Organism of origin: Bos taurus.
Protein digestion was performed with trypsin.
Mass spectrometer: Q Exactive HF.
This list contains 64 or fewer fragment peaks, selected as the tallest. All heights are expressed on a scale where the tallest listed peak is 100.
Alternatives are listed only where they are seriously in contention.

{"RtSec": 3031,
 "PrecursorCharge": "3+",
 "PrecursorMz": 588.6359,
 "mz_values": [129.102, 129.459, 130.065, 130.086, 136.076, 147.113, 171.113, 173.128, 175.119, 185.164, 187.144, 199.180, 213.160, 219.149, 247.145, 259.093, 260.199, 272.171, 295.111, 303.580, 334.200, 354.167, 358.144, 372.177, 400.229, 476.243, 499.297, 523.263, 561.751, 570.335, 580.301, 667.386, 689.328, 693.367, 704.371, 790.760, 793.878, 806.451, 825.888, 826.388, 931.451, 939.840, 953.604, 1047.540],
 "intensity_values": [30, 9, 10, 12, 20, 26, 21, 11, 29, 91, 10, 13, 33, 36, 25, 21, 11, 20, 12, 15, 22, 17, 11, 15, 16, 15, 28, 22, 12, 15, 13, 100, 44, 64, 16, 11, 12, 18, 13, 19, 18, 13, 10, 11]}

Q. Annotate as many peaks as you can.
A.
175.119: y1
272.171: y2
400.229: y3
499.297: y4
570.335: y5
667.386: y6
334.200: y6²⁺
213.160: b2
185.164: a2

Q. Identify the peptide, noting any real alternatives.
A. LVEVM(ox)FM(ox)TNPAVQPR [0.90]
Likely interfering peptide: EELIGIAYNR, charge 2, m/z 589.31; its peaks: b2 259.093, b3 372.177, y4 523.263, y6 693.367, y7 806.451